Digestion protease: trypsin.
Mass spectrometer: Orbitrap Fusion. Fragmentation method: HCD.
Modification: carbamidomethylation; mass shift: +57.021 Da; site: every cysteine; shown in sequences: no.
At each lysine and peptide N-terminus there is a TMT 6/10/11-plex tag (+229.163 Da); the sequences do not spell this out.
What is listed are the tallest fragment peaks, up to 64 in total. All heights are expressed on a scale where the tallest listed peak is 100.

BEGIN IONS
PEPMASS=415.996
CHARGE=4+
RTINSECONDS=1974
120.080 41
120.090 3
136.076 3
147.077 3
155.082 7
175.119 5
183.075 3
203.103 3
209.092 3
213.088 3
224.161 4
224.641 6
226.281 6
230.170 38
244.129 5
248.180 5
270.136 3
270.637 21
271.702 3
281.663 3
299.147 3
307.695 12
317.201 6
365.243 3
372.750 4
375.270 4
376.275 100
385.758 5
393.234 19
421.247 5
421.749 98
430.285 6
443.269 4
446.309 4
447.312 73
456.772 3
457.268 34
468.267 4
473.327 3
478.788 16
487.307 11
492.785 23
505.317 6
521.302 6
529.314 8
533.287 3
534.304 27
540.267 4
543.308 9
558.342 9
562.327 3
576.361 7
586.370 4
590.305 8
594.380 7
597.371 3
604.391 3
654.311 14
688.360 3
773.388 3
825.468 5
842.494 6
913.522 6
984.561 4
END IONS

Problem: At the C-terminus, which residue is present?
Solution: Lysine, written K.

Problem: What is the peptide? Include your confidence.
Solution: IRDIDAATEAK
Confidence: 99%

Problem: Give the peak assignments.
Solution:
m/z 376.275: y1 +K
m/z 447.312: y2 +A
m/z 224.161: y2++
m/z 576.361: y3 +E
m/z 307.695: b3++ +IRD
m/z 842.494: b5 +ID
m/z 421.749: b5++
m/z 913.522: b6 +A
m/z 457.268: b6++
m/z 984.561: b7 +A
m/z 492.785: b7++
m/z 543.308: b8++ +T
m/z 430.285: y2-NH3
m/z 558.342: y3-H2O
m/z 825.468: b5-NH3
m/z 534.304: b8-H2O++
m/z 244.129: int AAT
m/z 230.170: intact tag

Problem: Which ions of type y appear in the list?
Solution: y1, y2 and y3.

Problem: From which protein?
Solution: Oxysterol-binding protein-related protein 9 (OSBPL9, Q96SU4), residues 678 to 688.